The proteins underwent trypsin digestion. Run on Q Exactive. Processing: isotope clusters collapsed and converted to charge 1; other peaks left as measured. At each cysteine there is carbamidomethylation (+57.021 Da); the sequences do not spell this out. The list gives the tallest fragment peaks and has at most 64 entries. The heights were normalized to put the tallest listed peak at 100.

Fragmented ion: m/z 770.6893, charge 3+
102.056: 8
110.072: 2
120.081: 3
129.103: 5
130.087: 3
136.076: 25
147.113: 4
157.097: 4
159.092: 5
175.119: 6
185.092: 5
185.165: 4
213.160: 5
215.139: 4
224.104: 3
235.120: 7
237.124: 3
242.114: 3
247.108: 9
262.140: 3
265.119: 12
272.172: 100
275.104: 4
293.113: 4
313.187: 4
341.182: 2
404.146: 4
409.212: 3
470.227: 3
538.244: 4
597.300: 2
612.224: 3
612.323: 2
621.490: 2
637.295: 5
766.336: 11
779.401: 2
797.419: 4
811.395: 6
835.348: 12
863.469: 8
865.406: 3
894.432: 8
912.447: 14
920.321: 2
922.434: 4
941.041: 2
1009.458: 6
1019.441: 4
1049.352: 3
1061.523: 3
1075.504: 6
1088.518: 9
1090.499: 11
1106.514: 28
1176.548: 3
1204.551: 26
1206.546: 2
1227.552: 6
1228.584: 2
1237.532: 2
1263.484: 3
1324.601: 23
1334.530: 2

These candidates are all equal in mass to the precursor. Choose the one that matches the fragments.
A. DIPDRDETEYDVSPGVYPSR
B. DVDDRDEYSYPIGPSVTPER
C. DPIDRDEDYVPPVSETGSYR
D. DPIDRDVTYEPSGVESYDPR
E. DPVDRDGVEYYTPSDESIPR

D; DPIDRDVTYEPSGVESYDPR.

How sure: 0.99
Peak assignments:
mz,ion
175.12,y1
272.17,y2
637.30,y5
766.34,y6
865.41,y7
922.43,y8
1009.46,y9
1106.51,y10
597.30,b5
811.40,b7
912.45,b8
1075.50,b9
1204.55,b10
894.43,b8-H2O
185.09,a2
1176.55,a10
129.10,internal GV-CO
157.10,internal GV
224.10,internal PSG-H2O
237.12,internal TY-CO
242.11,internal PSG
247.11,internal TY-H2O
265.12,internal TY
275.10,internal YE-H2O
293.11,internal YE
341.18,internal PSGV
470.23,internal PSGVE
102.06,immonium E
136.08,immonium Y